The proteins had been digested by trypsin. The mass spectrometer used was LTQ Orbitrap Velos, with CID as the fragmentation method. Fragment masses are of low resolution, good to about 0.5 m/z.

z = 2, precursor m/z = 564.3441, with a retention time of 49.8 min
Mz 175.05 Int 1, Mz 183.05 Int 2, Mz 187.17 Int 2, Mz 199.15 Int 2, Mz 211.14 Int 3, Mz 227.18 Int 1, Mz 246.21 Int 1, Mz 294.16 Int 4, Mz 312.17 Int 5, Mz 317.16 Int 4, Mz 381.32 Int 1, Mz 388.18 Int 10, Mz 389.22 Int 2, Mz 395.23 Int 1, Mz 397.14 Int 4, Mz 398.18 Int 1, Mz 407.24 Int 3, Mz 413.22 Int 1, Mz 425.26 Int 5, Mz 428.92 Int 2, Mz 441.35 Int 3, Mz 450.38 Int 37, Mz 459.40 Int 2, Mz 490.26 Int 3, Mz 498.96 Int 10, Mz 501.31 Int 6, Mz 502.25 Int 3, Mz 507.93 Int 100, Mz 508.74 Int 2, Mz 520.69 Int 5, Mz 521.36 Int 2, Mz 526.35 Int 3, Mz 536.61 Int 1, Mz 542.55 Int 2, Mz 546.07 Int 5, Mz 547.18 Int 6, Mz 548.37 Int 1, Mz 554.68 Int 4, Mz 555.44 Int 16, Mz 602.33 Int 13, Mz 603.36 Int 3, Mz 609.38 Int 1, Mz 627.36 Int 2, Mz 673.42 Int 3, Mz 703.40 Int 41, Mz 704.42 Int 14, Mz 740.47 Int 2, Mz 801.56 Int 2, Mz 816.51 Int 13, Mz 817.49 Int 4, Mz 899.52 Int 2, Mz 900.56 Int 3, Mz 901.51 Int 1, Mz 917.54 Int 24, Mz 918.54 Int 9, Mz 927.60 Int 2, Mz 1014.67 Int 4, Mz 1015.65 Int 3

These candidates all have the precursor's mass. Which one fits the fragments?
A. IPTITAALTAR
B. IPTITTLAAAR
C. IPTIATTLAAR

It's B: IPTITTLAAAR. b and y ions matched in the spectrum: 13 for A, 18 for B and 12 for C.

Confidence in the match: 99%
Fragment matches:
* 211.14 = b2
* 294.16 = b3-H2O
* 312.17 = b3
* 317.16 = y3
* 388.18 = y4
* 389.22 = y4 M+1
* 407.24 = b4-H2O
* 425.26 = b4
* 450.38 = y9-H2O++
* 498.96 = y10-H2O++
* 501.31 = y5
* 502.25 = y5 M+1
* 507.93 = y10++
* 526.35 = b5
* 555.44 = prec-H2O++
* 602.33 = y6
* 603.36 = y6 M+1
* 609.38 = b6-H2O
* 627.36 = b6
* 703.40 = y7
* 704.42 = y7 M+1
* 740.47 = b7
* 816.51 = y8
* 817.49 = y8 M+1
* 900.56 = y9-NH3
* 901.51 = y9-NH3 M+1
* 917.54 = y9
* 918.54 = y9 M+1
* 1014.67 = y10
* 1015.65 = y10 M+1